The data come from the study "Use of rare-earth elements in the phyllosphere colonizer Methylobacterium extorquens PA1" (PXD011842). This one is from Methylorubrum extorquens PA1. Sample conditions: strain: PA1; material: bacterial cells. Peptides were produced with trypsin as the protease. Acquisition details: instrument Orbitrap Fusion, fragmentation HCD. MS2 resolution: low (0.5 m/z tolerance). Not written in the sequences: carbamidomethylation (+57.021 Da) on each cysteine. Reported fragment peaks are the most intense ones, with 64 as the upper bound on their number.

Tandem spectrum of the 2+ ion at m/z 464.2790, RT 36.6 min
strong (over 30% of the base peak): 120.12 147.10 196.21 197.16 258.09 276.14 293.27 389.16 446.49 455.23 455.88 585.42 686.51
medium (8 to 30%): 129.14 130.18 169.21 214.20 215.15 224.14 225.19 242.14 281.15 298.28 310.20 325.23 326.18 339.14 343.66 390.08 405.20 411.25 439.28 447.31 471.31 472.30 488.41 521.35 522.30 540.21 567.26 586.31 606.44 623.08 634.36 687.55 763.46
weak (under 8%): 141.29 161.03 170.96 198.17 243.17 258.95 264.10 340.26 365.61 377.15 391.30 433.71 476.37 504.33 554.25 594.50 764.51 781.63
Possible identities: {"QLTPVLEK": 0.99}
Mods: none; Monoisotopic mass: 926.5437 Da; Residues whose order the peaks leave open: Q1-L2
Assigned peaks: y1 (147.10) | y2 (276.14) | y3 (389.16) | y4 (488.41) | y5 (585.42) | y5(2+) (293.27) | y6 (686.51) | y6(2+) (343.66) | b2 (242.14) | y1-H2O (129.14) | y4-NH3 (471.31) | b2-H2O (224.14) | b3-H2O (325.23) | b3-NH3 (326.18) | b5-H2O (521.35) | b6-H2O (634.36) | b7-H2O (763.46) | a2 (214.20) | prec-H2O(2+) (455.23) | y3 M+1 (390.08) | y5 M+1 (586.31) | y6 M+1 (687.55)